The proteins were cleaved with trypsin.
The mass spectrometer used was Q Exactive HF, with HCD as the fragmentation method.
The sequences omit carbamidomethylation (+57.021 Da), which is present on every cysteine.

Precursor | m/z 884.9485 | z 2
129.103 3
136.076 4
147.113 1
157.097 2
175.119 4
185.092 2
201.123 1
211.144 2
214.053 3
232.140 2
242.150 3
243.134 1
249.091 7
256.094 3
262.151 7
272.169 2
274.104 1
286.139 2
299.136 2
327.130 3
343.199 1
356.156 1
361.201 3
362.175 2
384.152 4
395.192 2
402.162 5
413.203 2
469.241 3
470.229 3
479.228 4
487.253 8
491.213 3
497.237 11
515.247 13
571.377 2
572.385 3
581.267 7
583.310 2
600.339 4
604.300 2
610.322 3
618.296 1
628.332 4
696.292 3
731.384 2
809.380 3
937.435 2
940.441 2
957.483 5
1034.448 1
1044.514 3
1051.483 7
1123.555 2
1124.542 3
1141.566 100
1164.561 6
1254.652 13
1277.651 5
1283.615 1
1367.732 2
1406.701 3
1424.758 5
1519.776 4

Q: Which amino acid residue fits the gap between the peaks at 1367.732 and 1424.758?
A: The match is glycine (G): gap 57.026, residue mass 57.021.

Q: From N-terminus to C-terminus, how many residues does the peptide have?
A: The peptide has 16 residues.

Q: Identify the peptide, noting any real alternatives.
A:
1) N(+0.98)GTAGLIPSPELQEWR [very high, 98%]

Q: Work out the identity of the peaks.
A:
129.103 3 ?
136.076 4 ?
147.113 1 ?
157.097 2 int PS-CO
175.119 4 y1
185.092 2 int PS
201.123 1 ?
211.144 2 int IP
214.053 3 ?
232.140 2 ?
242.150 3 int LQ
243.134 1 int EL
249.091 7 ?
256.094 3 b3-H2O
262.151 7 ?
272.169 2 ?
274.104 1 b3
286.139 2 ?
299.136 2 ?
327.130 3 b4-H2O
343.199 1 int TAGL
356.156 1 ?
361.201 3 y2
362.175 2 ?
384.152 4 b5-H2O
395.192 2 ?
402.162 5 b5
413.203 2 ?
469.241 3 ?
470.229 3 ?
479.228 4 ?
487.253 8 a6
491.213 3 ?
497.237 11 b6-H2O
515.247 13 b6
571.377 2 ?
572.385 3 ?
581.267 7 ?
583.310 2 ?
600.339 4 a7
604.300 2 ?
610.322 3 b7-H2O
618.296 1 y4
628.332 4 b7
696.292 3 ?
731.384 2 y5
809.380 3 ?
937.435 2 ?
940.441 2 ?
957.483 5 y7
1034.448 1 ?
1044.514 3 y8
1051.483 7 ?
1123.555 2 y9-H2O
1124.542 3 y9-NH3
1141.566 100 y9
1164.561 6 ?
1254.652 13 y10
1277.651 5 ?
1283.615 1 ?
1367.732 2 y11
1406.701 3 ?
1424.758 5 y12
1519.776 4 ?

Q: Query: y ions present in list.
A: y1, y2, y4, y5, y7, y8, y9, y10, y11 and y12.

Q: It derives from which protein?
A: Peripheral plasma membrane protein CASK (CASK, O14936), residues 666 to 681.

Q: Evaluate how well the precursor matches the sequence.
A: Theoretical m/z = 884.9469, thus error = +1.9 ppm.